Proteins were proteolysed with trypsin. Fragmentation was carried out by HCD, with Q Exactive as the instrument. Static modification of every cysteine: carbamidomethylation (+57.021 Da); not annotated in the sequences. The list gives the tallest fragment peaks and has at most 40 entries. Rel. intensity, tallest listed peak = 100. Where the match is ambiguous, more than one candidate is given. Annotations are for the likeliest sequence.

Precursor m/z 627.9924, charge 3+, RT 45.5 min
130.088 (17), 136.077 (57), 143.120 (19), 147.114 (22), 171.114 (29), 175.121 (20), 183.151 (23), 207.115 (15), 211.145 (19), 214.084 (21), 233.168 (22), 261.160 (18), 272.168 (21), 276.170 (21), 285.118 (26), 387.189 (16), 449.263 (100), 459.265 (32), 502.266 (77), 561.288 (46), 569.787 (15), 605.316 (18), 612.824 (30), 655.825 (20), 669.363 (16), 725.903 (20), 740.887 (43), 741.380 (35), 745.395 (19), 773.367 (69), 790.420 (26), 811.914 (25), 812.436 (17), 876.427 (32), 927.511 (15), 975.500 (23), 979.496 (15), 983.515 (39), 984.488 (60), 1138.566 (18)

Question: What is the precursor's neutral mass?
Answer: From (m/z − 1.00728) × 3 we get 1880.955 Da.

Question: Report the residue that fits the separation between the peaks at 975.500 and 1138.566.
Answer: Difference 163.066, in line with tyrosine (Y) (residue mass 163.063).

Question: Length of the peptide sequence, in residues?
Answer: Peptide length = 18 residues.

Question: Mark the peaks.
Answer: y1 +R 175.121, y2 +T 276.170, y4 +PE 502.266, y6 +KD 745.395, y7 +M 876.427, y8 +V 975.500, y9 +Y 1138.566, y9²⁺ 569.787, y10²⁺ +A 605.316, y11²⁺ +T 655.825, y13²⁺ +GL 740.887, y14²⁺ +V 790.420, b3-H2O 214.084, b4-H2O 285.118, imm(Y) 136.077

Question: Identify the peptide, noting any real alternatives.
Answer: GSSAVGLTAYVMKDPETR 99%

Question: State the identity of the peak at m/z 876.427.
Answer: What appears at m/z 876.427 is y7, namely the last 7 residues (MKDPETR), charge 1+.